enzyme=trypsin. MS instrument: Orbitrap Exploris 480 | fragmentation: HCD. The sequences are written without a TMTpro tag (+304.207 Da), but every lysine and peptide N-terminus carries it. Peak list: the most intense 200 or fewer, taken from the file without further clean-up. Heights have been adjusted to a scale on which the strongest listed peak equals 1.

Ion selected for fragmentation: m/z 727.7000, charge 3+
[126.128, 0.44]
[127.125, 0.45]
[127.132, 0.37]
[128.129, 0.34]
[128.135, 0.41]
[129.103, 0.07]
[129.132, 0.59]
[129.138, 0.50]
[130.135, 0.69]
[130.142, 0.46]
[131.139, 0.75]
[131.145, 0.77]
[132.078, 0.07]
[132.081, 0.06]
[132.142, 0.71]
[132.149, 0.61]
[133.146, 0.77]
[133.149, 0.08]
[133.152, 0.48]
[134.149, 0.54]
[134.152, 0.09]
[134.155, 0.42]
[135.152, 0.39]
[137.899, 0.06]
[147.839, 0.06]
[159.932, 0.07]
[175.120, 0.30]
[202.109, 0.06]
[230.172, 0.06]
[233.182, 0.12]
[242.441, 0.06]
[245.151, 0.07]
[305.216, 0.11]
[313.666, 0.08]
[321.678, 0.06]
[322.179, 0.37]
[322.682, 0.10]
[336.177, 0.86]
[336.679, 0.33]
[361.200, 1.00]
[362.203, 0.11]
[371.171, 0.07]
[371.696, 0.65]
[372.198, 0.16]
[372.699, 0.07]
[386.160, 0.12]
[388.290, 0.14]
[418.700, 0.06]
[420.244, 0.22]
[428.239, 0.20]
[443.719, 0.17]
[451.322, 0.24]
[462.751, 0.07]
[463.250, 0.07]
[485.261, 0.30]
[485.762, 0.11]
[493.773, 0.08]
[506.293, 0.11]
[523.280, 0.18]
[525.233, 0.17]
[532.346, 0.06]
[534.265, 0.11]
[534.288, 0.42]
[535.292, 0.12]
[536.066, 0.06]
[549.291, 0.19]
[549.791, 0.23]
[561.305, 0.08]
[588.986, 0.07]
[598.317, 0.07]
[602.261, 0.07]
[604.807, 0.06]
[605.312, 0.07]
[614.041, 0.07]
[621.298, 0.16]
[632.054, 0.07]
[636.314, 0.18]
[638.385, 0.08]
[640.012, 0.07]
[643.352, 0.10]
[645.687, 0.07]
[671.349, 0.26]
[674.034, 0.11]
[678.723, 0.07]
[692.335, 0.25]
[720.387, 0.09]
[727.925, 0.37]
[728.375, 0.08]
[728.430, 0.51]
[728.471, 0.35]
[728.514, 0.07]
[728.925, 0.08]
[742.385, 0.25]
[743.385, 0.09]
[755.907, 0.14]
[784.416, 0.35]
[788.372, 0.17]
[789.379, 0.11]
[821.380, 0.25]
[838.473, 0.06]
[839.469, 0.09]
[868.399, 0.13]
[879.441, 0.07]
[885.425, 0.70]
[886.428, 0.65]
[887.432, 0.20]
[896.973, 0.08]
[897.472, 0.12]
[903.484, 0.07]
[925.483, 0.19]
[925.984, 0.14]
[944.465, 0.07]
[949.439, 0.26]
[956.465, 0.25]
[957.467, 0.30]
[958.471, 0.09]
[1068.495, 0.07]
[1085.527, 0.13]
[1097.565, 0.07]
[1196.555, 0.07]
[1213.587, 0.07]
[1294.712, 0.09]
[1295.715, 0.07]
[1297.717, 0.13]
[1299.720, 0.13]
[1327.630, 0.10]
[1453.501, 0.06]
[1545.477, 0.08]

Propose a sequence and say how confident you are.
#1 DNHALNQQAPPNTDWR - near certain, 99%

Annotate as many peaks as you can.
361.200 (y2), 336.177 (b3^2+), 131.145 (reporter), 133.146 (reporter), 131.139 (reporter), 132.142 (reporter), 885.425 (y7), 130.135 (reporter), 371.696 (b4^2+), 886.428 (y7 iso1), 132.149 (reporter), 129.132 (reporter), 134.149 (reporter), 129.138 (reporter), 133.152 (reporter), 130.142 (reporter), 127.125 (reporter), 126.128 (reporter), 134.155 (reporter), 534.288 (b2), 128.135 (reporter), 135.152 (reporter), 127.132 (reporter), 128.129 (reporter), 336.679 (b3^2+ iso1), 175.120 (y1), 485.261 (b6^2+), 957.467 (y8 iso1), 671.349 (b3), 956.465 (y8), 742.385 (b4), 549.791 (b7^2+ iso1), 420.244 (b1), 428.239 (b5^2+), 887.432 (y7 iso2), 549.291 (b7^2+), 525.233 (internal PPNTD), 788.372 (y6), 372.198 (b4^2+ iso1), 868.399 (y7-NH3), 535.292 (b2 iso1), 789.379 (y6 iso1), 362.203 (y2 iso1), 305.216 (cleaved tag), 506.293 (a2), 485.762 (b6^2+ iso1), 643.352 (a3), 743.385 (b4 iso1), 134.152 (reporter), 958.471 (y8 iso2), 133.149 (reporter), 1097.565 (b7), 372.699 (b4^2+ iso2), 605.312 (b8-NH3^2+ iso1), 371.171 (internal NQQ), 604.807 (b8-NH3^2+)

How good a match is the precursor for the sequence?
Compared with the calculated m/z (727.6967), the error amounts to +4.5 ppm.

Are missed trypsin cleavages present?
No site was missed.